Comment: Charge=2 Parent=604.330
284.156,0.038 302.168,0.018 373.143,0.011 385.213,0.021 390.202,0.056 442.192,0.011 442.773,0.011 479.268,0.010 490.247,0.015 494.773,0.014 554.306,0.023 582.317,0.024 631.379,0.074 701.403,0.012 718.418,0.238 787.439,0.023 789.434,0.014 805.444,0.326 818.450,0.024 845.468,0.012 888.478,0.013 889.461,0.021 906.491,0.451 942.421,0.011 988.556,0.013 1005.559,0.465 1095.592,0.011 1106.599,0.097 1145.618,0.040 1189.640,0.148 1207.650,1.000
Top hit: TTVTSSKISQR
Confidence: near certain, 99%
Mods: none
Molecular formula: C49H90N16O19
Monoisotopic mass: 1206.6568 Da
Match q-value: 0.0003
Protein's organism: Homo sapiens
Observed mass: 1206.645 Da
Annotated peaks: y3 = 390.202 | y5 = 631.379 | y6 = 718.418 | y7 = 805.444 | y8 = 906.491 | y9 = 1005.559 | y10 = 1106.599 | b3 = 302.168 | b5 = 490.247 | b8 = 818.450 | y7-H2O = 787.439 | y8-NH3 = 889.461 | y9-NH3^2+ = 494.773 | b3-H2O = 284.156 | b4-H2O = 385.213 | prec = 1207.650

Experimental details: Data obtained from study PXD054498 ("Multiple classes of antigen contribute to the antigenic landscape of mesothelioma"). The sample analysed here came from Homo sapiens. Conditions of this sample: material: pleural effusion cells; clinical group: epithelioid malignant pleural mesothelioma; extract: HLA class I peptides (W6/32 immunoprecipitation). Proteolytic digestion was not part of the sample preparation. The mass spectrometer was Bruker Daltonics timsTOF series.